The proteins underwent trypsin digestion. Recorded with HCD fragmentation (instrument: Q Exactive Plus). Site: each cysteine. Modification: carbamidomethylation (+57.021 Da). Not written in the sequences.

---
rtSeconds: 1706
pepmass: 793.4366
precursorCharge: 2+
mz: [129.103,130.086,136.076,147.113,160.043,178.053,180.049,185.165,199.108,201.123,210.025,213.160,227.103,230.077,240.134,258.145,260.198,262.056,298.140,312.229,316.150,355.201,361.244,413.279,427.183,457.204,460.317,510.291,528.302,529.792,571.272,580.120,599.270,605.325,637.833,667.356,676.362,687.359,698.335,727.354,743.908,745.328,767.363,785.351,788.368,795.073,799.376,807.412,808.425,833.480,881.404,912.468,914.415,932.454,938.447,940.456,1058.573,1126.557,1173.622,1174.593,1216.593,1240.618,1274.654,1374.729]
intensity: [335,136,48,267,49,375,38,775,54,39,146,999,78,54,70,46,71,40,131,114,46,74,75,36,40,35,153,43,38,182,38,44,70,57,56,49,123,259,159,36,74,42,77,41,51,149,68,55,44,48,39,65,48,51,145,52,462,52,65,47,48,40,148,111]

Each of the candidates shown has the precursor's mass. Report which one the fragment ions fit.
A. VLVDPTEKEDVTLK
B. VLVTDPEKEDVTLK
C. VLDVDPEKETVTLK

B; VLVTDPEKEDVTLK. The matched b and y ions number 11 for A, 16 for B and 8 for C.

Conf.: 0.99
Peaks accounted for:
m/z 129.10: y1-H2O+
m/z 130.09: y1-NH3+
m/z 147.11: y1+
m/z 185.17: a2+
m/z 199.11: int PE-CO
m/z 201.12: int VT
m/z 213.16: b2+
m/z 227.10: int PE
m/z 240.13: int EK-H2O
m/z 258.15: int EK
m/z 260.20: y2+
m/z 298.14: int VTD-H2O
m/z 312.23: b3+
m/z 316.15: int VTD
m/z 355.20: int PEK
m/z 361.24: y3+
m/z 413.28: b4+
m/z 460.32: y4+
m/z 510.29: b5-H2O+
m/z 528.30: b5+
m/z 529.79: y9++
m/z 599.27: int PEKED
m/z 637.83: y11++
m/z 687.36: y12++
m/z 698.34: int PEKEDV
m/z 743.91: y13++
m/z 1058.57: y9+
m/z 1126.56: b10+
m/z 1173.62: y10+
m/z 1274.65: y11+